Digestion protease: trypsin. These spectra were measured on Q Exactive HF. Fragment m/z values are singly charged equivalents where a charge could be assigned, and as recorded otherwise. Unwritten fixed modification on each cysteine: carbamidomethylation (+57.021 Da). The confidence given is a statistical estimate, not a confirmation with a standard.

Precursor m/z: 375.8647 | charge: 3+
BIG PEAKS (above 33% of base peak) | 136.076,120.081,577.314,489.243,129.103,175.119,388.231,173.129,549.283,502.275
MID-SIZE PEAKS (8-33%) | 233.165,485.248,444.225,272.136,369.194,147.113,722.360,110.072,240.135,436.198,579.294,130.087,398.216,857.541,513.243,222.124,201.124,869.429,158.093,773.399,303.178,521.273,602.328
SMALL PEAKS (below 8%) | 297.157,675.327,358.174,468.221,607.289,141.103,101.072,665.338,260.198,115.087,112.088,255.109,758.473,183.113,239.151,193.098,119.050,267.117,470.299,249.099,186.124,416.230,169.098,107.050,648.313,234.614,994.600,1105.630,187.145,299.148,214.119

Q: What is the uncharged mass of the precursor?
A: Evaluating 3 × (m/z − 1.00728) gives 1124.572 Da.

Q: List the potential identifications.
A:
- QKFGYNVNR 0.99

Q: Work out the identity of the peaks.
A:
  101.072 a1
  112.088 R-NH3 immonium
  120.081 F immonium
  136.076 Y immonium
  158.093 y1-NH3
  175.119 y1
  186.124 int NV-CO
  214.119 int NV
  222.124 b4-H2O 2+
  239.151 b2-H2O
  240.135 b2-NH3
  272.136 y2-NH3
  388.231 y3
  444.225 b4-NH3
  485.248 y4-NH3
  502.275 y4
  607.289 b5-NH3
  648.313 y5-NH3
  665.338 y5
  722.360 y6
  869.429 y7

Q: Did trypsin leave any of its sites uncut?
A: 1, located after K2.

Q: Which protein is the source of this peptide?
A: Nucleolar protein 16 (Nop16, Q9CPT5), residues 11 to 19.

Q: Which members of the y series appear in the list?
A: y1, y3, y4, y5, y6 and y7.